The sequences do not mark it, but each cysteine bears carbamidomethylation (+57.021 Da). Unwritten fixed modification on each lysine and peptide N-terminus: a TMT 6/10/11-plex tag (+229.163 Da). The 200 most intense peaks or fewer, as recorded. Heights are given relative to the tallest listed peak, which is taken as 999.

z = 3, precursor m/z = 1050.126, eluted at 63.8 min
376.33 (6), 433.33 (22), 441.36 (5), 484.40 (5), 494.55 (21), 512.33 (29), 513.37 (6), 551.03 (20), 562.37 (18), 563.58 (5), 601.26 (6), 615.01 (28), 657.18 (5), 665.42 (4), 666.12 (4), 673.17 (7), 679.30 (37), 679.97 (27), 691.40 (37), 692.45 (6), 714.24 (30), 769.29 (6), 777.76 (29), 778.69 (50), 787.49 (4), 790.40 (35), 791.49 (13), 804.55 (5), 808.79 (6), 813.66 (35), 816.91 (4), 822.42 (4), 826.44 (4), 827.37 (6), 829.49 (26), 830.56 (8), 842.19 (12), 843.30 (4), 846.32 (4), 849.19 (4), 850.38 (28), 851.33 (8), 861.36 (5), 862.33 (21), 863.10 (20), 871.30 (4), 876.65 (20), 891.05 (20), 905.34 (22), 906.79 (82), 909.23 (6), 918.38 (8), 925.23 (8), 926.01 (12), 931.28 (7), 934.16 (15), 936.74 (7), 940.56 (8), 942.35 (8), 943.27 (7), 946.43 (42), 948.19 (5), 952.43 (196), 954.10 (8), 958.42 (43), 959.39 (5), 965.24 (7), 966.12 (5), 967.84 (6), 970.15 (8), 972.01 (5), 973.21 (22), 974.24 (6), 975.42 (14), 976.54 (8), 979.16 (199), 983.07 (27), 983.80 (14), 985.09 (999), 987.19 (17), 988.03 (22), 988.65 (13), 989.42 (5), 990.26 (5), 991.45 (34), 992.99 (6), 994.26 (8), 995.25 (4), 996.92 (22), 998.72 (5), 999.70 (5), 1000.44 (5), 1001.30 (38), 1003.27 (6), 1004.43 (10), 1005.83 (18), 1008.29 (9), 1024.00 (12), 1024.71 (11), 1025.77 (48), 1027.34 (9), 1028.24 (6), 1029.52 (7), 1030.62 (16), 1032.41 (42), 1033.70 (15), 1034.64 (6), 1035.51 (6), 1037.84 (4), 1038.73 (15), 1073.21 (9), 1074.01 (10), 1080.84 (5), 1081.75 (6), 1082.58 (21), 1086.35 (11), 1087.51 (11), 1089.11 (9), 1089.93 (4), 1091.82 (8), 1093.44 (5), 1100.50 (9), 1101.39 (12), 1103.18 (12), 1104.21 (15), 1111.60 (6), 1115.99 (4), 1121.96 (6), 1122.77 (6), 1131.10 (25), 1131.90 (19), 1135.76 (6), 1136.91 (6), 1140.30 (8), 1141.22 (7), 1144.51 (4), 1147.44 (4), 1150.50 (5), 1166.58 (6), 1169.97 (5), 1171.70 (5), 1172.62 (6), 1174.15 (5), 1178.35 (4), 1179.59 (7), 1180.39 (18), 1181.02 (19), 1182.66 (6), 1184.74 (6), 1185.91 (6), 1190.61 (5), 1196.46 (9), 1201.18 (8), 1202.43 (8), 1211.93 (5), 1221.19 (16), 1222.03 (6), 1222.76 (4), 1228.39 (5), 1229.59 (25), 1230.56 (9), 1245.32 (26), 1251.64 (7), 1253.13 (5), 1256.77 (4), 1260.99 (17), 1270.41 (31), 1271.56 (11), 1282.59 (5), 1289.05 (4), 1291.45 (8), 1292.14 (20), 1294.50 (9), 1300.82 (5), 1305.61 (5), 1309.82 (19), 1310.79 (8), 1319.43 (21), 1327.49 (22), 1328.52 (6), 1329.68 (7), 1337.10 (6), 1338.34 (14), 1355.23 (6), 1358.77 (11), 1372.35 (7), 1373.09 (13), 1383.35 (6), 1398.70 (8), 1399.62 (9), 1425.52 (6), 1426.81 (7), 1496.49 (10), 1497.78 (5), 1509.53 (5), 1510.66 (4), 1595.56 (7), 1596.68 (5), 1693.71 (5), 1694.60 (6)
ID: GPGAPGLAHLQES[Phospho]QAGS[Phospho]DT[Phospho]DVEEGK [95%]
Formula: C117[13C]8H203N32[15N]2O54P3
Theoretical neutral mass: 3147.3606 Da
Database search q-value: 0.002
Protein's organism: Homo sapiens
Neutral mass: 3147.356 Da
Residues the ladder does not order: G1-A4, P5-A8, H9-Q11, S13-A15, G16-T19, G24-K25
Matched peaks:
433.33 → y2+
512.33 → b4+
513.37 → b4+ 13C
615.01 → b11++
679.30 → b12++
691.40 → y4+
692.45 → y4+ 13C
714.24 → b13-H3PO4++
777.76 → b14-H3PO4++
790.40 → y5+
791.49 → y5+ 13C
813.66 → b15-H3PO4++
850.38 → b8+
851.33 → b8+ 13C
862.33 → b15++
905.34 → y6+
983.07 → b18-H3PO4++
1082.58 → b10-H2O+
1131.10 → b20-H3PO4++
1229.59 → b21++
1245.32 → b22-H3PO4++
1327.49 → y10-H3PO4+
1328.52 → y10-H3PO4+ 13C

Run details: The sample is from Homo sapiens. Recorded for this sample: strain: HEK293T; material: cells; extract: phosphopeptide enrichment (Fe-NTA); fraction: 3. Digestion of the proteins employed trypsin. Mass spectrometer: Orbitrap Fusion Lumos. Fragmentation method: CID. The fragment scans are low resolution (about ±0.5 m/z).